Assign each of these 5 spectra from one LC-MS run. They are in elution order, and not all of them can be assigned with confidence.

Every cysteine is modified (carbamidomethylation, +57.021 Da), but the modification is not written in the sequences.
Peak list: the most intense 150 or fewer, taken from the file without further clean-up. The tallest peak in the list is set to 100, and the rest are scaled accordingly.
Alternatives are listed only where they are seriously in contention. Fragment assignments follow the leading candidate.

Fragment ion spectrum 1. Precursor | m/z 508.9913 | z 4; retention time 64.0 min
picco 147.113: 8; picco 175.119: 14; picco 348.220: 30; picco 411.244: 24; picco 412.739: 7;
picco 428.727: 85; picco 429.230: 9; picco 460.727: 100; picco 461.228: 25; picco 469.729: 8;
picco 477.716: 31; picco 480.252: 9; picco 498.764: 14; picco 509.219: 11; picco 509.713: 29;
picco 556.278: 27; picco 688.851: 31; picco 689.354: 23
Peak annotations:
175.119 → y(1)
348.220 → y(6)²⁺
412.739 → y(7)²⁺
498.764 → y(9)²⁺
556.278 → y(10)²⁺
688.851 → y(13)-H3PO4²⁺
689.354 → y(13)-H3PO4²⁺ isotope
Top candidate: TNSKQPS[+79.9663]VDGDEPPAVRR
Match probability: 75%
Not ruled out: TNS[+79.9663]KQPSVDGDEPPAVRR (10%); T[+79.9663]NSKQPSVDGDEPPAVRR (5%)

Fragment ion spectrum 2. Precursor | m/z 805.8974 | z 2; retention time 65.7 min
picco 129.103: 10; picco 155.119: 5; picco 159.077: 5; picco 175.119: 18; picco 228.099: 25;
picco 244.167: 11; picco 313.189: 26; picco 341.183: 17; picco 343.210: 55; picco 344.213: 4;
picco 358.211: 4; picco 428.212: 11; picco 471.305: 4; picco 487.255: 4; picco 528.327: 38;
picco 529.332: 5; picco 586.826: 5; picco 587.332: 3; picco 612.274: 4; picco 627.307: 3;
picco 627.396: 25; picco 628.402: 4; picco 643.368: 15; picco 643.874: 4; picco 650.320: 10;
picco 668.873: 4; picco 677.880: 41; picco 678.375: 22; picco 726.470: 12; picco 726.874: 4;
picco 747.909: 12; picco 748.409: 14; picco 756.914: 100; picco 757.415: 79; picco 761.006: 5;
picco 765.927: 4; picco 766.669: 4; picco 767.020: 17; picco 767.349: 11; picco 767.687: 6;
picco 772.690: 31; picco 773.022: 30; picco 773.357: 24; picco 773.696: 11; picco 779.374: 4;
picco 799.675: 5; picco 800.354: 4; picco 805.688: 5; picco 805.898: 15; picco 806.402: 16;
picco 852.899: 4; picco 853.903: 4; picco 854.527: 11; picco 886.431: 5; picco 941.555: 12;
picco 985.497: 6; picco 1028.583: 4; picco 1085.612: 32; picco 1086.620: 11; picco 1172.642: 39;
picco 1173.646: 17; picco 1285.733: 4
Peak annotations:
175.119 → y(1)
343.210 → y(3)
471.305 → y(4)
528.327 → y(5)
627.396 → y(6)
726.470 → y(7)
854.527 → y(8)
941.555 → y(9)
1028.583 → y(10)
1085.612 → y(11)
1172.642 → y(12)
586.826 → y(12)²⁺
1285.733 → y(13)
643.368 → y(13)²⁺
726.874 → y(14)²⁺
159.077 → b(2)
677.880 → y(14)-H3PO4²⁺
228.099 → b(3)-H3PO4
341.183 → b(4)-H3PO4
428.212 → b(5)-H3PO4
886.431 → b(10)-H3PO4
985.497 → b(11)-H3PO4
756.914 → precursor-H3PO4²⁺
805.898 → precursor²⁺
344.213 → y(3) isotope
529.332 → y(5) isotope
587.332 → y(12)²⁺ isotope
628.402 → y(6) isotope
643.874 → y(13)²⁺ isotope
757.415 → precursor-H3PO4²⁺ isotope
806.402 → precursor²⁺ isotope
1086.620 → y(11) isotope
1173.646 → y(12) isotope
Top candidate: SAS[+79.9663]LSGSSQVVGKPAR
Match probability: 99%

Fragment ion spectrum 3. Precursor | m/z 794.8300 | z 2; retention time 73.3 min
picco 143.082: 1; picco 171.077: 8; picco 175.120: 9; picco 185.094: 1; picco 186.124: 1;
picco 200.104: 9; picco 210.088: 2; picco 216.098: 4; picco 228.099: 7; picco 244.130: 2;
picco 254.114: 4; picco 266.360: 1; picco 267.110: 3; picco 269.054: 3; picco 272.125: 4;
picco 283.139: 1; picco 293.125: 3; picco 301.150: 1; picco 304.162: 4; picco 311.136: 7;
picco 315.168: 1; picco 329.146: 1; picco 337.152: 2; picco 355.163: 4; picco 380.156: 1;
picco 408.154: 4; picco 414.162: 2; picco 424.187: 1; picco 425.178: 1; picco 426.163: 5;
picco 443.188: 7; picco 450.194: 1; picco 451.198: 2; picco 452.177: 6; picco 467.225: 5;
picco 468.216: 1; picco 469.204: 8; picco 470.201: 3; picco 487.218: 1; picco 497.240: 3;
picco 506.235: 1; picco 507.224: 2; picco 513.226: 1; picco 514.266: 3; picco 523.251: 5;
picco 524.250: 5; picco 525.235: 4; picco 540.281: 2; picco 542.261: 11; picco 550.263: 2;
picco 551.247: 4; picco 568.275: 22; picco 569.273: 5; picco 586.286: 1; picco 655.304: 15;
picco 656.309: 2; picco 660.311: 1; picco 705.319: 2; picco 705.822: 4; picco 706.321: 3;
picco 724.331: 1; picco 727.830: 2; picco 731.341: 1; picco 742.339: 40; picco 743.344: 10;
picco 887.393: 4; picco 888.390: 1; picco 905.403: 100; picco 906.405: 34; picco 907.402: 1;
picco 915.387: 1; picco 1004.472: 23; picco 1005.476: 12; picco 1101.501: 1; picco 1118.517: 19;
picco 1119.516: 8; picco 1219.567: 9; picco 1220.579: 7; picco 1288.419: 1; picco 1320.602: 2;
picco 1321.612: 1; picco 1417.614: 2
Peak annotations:
175.120 → y(1)
304.162 → y(2)
467.225 → y(3)
568.275 → y(4)
655.304 → y(5)
742.339 → y(6)
905.403 → y(7)
1004.472 → y(8)
1118.517 → y(9)
1219.567 → y(10)
1320.602 → y(11)
269.054 → b(2)
550.263 → y(4)-H2O
551.247 → y(4)-NH3
724.331 → y(6)-H2O
887.393 → y(7)-H2O
171.077 → b(2)-H3PO4
272.125 → b(3)-H3PO4
487.218 → b(5)-H3PO4
586.286 → b(6)-H3PO4
216.098 → int. TN
315.168 → int. TNV
569.273 → y(4) isotope
656.309 → y(5) isotope
743.344 → y(6) isotope
888.390 → y(7)-H2O isotope
906.405 → y(7) isotope
907.402 → y(7) 2nd isotope
1005.476 → y(8) isotope
1119.516 → y(9) isotope
1220.579 → y(10) isotope
1321.612 → y(11) isotope
Top candidate: TS[+79.9663]TTNVYSSTYER
Match probability: 75%
Not ruled out: T[+79.9663]STTNVYSSTYER (25%)

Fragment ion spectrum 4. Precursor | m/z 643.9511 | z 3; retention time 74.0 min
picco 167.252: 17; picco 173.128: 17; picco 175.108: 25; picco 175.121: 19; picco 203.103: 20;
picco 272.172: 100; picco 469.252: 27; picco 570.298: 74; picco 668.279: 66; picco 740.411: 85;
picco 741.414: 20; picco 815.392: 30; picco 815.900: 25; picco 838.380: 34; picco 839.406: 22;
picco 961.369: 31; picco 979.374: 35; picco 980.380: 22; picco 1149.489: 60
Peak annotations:
175.121 → y(1)
272.172 → y(2)
668.279 → y(5)
838.380 → y(7)
203.103 → b(2)
979.374 → b(8)
1149.489 → b(10)
469.252 → y(4)-H3PO4
570.298 → y(5)-H3PO4
740.411 → y(7)-H3PO4
815.392 → y(14)-H3PO4²⁺
961.369 → b(8)-H2O
175.108 → a(2)
741.414 → y(7)-H3PO4 isotope
815.900 → y(14)-H3PO4²⁺ isotope
980.380 → b(8) isotope
Top candidate: TTCDREESLGLTQS[+79.9663]PR
Match probability: 99%

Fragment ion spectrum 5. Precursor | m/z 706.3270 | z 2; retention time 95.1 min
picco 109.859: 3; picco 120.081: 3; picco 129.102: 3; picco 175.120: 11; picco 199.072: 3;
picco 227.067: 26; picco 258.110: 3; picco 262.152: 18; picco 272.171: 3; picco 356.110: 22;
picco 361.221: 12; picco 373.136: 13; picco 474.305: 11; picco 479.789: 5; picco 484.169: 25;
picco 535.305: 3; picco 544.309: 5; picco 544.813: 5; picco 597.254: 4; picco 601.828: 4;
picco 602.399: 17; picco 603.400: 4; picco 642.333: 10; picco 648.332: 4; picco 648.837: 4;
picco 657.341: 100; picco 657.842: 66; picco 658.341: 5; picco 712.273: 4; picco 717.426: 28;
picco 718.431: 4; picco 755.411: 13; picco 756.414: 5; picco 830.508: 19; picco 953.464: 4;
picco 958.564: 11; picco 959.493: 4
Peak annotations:
175.120 → y(1)
262.152 → y(2)
361.221 → y(3)
474.305 → y(4)
602.399 → y(5)
717.426 → y(6)
830.508 → y(7)
958.564 → y(8)
479.789 → y(8)²⁺
544.309 → y(9)²⁺
601.828 → y(10)²⁺
535.305 → y(9)-H2O²⁺
227.067 → b(2)-H3PO4
356.110 → b(3)-H3PO4
484.169 → b(4)-H3PO4
597.254 → b(5)-H3PO4
712.273 → b(6)-H3PO4
953.464 → b(8)-H3PO4
657.341 → precursor-H3PO4²⁺
258.110 → int. EQ
373.136 → int. DEQ
544.813 → y(9)²⁺ isotope
603.400 → y(5) isotope
657.842 → precursor-H3PO4²⁺ isotope
658.341 → precursor-H3PO4²⁺ 2nd isotope
718.431 → y(6) isotope
Top candidate: [+42.0106]-S[+79.9663]DEQIDKLVSR
Match probability: 99%

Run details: The biological source of the sample is Caenorhabditis elegans. The sample: material: whole animals, neuronal proteins labelled by TurboID; genotype: pan-neuronal pkc-1(A160E) gain of function; pan-neuronal TurboID; time: young adult; extract: streptavidin-enriched proteins, phosphopeptides. Proteins were cut into peptides with trypsin. Recorded with HCD fragmentation (instrument: Q Exactive HF).